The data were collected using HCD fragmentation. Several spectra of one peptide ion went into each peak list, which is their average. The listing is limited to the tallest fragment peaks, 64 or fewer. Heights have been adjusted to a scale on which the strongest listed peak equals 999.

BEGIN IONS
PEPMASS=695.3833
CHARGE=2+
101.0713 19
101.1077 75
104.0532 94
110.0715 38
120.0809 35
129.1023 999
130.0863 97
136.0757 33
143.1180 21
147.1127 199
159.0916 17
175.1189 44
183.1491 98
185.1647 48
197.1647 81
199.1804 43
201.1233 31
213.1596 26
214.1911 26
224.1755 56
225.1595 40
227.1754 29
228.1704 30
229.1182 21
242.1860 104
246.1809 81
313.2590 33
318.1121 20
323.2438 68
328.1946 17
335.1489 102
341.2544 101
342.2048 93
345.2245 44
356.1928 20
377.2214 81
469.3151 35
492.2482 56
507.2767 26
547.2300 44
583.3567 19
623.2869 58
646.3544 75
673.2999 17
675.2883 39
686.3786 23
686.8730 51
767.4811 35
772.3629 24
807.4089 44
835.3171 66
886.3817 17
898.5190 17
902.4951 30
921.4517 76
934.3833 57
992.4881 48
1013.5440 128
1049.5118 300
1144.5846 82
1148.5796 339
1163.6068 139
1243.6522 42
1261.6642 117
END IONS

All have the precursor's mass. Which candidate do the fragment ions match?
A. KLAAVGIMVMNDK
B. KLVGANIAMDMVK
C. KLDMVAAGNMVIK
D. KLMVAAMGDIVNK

B: KLVGANIAMDMVK. Matched b and y fragment ions: 5 for A, 21 for B, 6 for C and 5 for D.

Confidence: near certain
Fragment matches:
| m/z | ion |
|---|---|
| 101.1077 | a1 |
| 104.0532 | immonium M |
| 129.1023 | y1-H2O |
| 130.0863 | y1-NH3 |
| 147.1127 | y1 |
| 185.1647 | int. LV-CO |
| 213.1596 | int. LV |
| 214.1911 | a2 |
| 224.1755 | b2-H2O |
| 225.1595 | b2-NH3 |
| 228.1704 | y2-H2O |
| 242.1860 | b2 |
| 246.1809 | y2 |
| 313.2590 | a3 |
| 318.1121 | int. AMD |
| 323.2438 | b3-H2O |
| 341.2544 | b3 |
| 356.1928 | int. GANI |
| 377.2214 | y3 |
| 469.3151 | b5 |
| 492.2482 | y4 |
| 507.2767 | b10(2+) |
| 583.3567 | b6 |
| 623.2869 | y5 |
| 686.3786 | prec-H2O(2+) |
| 686.8730 | prec-NH3(2+) |
| 767.4811 | b8 |
| 807.4089 | y7 |
| 898.5190 | b9 |
| 921.4517 | y8 |
| 992.4881 | y9 |
| 1013.5440 | b10 |
| 1049.5118 | y10 |
| 1144.5846 | b11 |
| 1148.5796 | y11 |
| 1243.6522 | b12 |
| 1261.6642 | y12 |